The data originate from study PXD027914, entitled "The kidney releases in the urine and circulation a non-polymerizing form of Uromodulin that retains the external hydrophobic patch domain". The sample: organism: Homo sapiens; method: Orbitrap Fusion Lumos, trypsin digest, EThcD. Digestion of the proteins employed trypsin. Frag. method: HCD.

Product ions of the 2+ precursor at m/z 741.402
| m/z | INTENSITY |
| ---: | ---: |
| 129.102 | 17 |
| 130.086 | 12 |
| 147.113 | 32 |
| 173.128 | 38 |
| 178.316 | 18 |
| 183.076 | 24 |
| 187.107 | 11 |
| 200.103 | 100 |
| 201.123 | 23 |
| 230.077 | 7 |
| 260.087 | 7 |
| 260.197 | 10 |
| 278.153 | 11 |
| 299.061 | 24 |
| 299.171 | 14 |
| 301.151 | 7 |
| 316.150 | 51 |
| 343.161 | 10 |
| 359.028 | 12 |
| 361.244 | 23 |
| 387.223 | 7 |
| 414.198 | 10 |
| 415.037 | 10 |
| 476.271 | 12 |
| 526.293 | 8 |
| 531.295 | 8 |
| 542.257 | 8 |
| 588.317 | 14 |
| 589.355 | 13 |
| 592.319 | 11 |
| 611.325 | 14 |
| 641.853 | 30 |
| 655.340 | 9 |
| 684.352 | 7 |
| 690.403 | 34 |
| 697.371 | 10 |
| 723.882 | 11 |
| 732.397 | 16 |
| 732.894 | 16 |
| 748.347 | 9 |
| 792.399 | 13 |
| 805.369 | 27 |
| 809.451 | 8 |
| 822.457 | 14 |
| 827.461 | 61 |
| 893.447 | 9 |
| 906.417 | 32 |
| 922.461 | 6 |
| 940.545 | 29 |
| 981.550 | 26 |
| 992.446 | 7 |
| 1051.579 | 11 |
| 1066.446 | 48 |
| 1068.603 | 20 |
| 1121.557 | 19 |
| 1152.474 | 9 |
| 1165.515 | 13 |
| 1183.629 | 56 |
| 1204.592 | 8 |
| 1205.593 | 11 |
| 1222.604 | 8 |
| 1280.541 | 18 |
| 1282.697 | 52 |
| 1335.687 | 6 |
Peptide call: AQVDQLHTLDTLK
Estimated probability: 0.99
Alternative assignments: nothing close
Mods: none | Bond coverage: 11 of 12 | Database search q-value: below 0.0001
Peak labels: 129.102 -> y1-H2O+, 130.086 -> y1-NH3+, 147.113 -> y1+, 183.076 -> b2-NH3+, 200.103 -> b2+, 260.197 -> y2+, 299.171 -> b3+, 343.161 -> int QVD, 361.244 -> y3+, 414.198 -> b4+, 476.271 -> y4+, 526.293 -> y9-NH3++, 542.257 -> b5+, 589.355 -> y5+, 592.319 -> y10++, 641.853 -> y11++, 655.340 -> b6+, 690.403 -> y6+, 697.371 -> y12-NH3++, 732.397 -> precursor-H2O++, 732.894 -> precursor-NH3++, 792.399 -> b7+, 809.451 -> y7-H2O+, 827.461 -> y7+, 893.447 -> b8+, 940.545 -> y8+, 1051.579 -> y9-NH3+, 1068.603 -> y9+, 1121.557 -> b10+, 1183.629 -> y10+, 1204.592 -> b11-H2O+, 1205.593 -> b11-H2O+ isotope, 1222.604 -> b11+, 1282.697 -> y11+, 1335.687 -> b12+